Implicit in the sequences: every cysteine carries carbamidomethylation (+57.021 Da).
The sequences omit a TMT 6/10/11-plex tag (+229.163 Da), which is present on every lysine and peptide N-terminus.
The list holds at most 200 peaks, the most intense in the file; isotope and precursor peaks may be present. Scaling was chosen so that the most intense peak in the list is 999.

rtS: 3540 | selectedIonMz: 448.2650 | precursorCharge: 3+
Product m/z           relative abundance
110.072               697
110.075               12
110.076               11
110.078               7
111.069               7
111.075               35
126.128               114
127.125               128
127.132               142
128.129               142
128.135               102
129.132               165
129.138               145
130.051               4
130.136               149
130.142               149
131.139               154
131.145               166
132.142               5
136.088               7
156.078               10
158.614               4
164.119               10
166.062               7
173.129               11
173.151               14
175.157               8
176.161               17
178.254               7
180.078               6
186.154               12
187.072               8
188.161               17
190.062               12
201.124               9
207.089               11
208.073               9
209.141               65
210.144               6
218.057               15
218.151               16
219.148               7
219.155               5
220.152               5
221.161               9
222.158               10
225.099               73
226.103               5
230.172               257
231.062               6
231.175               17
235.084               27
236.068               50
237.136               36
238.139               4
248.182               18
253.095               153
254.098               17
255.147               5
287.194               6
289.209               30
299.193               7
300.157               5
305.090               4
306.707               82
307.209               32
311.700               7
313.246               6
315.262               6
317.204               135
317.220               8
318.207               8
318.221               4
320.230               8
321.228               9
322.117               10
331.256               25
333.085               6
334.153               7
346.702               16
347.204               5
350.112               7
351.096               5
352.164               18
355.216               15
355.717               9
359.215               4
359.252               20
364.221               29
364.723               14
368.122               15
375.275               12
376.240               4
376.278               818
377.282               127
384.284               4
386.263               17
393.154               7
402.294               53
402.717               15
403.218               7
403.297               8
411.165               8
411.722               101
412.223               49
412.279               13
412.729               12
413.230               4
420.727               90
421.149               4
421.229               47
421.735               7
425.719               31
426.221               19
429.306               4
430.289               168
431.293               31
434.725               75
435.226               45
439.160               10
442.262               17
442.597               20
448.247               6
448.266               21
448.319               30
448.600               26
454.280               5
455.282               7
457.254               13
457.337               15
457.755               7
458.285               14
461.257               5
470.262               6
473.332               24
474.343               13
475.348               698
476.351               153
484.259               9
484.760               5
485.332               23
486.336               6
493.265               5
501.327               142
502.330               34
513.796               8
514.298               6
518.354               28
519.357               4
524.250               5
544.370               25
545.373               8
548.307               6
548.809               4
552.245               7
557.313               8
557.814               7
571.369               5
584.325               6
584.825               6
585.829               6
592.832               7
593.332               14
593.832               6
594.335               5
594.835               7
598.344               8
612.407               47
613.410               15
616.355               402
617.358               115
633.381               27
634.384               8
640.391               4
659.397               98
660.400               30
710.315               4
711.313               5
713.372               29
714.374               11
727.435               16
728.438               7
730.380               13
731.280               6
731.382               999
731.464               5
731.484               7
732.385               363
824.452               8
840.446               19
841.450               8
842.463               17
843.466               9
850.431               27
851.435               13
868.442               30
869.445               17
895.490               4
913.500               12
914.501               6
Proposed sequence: SLADDHVK
How sure: 99%
Modified residues: only the fixed ones; Chemical formula: C53[13C]8H101N13[15N]2O18; Mass error: +5.5 ppm; Protein: Transcriptional regulator, ArsR family (Dhaf_0925, B8FYA1)
Annotated peaks: 110.072 is Imm-H, 126.128 is tag reporter, 127.125 is tag reporter, 127.132 is tag reporter, 128.129 is tag reporter, 128.135 is tag reporter, 129.132 is tag reporter, 129.138 is tag reporter, 130.136 is tag reporter, 130.142 is tag reporter, 131.139 is tag reporter, 131.145 is tag reporter, 132.142 is tag reporter+i, 187.072 is int(AD), 209.141 is int(HV-CO), 210.144 is int(HV-CO)+i, 225.099 is int(DH-CO), 226.103 is int(DH-CO)+i, 230.172 is tag ion, 231.062 is int(DD), 231.175 is tag ion+i, 237.136 is int(HV), 238.139 is int(HV)+i, 253.095 is int(DH), 254.098 is int(DH)+i, 289.209 is a1, 300.157 is int(LAD), 306.707 is y3^2, 307.209 is y3^2+i, 317.204 is b1, 318.207 is b1+i, 352.164 is int(DHV), 355.216 is y4-H2O^2, 355.717 is y4-H2O^2+i, 359.252 is y1-NH3, 364.221 is y4^2, 364.723 is y4^2+i, 368.122 is int(DDH), 376.278 is y1, 377.282 is y1+i, 402.294 is a2, 403.297 is a2+i, 412.279 is b2-H2O, 425.719 is b6-H2O^2, 426.221 is b6-H2O^2+i, 430.289 is b2, 431.293 is b2+i, 434.725 is b6^2, 435.226 is b6^2+i, 439.160 is int(ADDH), 442.262 is prec-H2O^3, 442.597 is prec-H2O^3+i, 448.266 is prec^3, 448.600 is prec^3+i, 457.254 is y6^2, 457.337 is y2-H2O, 457.755 is y6^2+i, 473.332 is a3, 475.348 is y2, 476.351 is y2+i, 484.259 is b7^2, 484.760 is b7^2+i, 501.327 is b3, 502.330 is b3+i, 513.796 is y7^2, 514.298 is y7^2+i, 598.344 is b4-H2O, 612.407 is y3, 613.410 is y3+i, 616.355 is b4, 617.358 is b4+i, 713.372 is b5-H2O, 714.374 is b5-H2O+i, 727.435 is y4, 728.438 is y4+i, 731.382 is b5, 732.385 is b5+i, 824.452 is y5-H2O, 840.446 is a6, 841.450 is a6+i, 842.463 is y5, 843.466 is y5+i, 850.431 is b6-H2O, 851.435 is b6-H2O+i, 868.442 is b6, 869.445 is b6+i, 895.490 is y6-H2O, 913.500 is y6, 914.501 is y6+i

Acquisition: The sample comes from Desulfitobacterium hafniense DCB-2. Recorded for this sample: strain: DCB-2; material: cells; extract: OFF-Gel peptide fraction; fraction: 05. Digestion was done with trypsin. The fragmentation method was HCD, and the measurements were made on Orbitrap Fusion Lumos.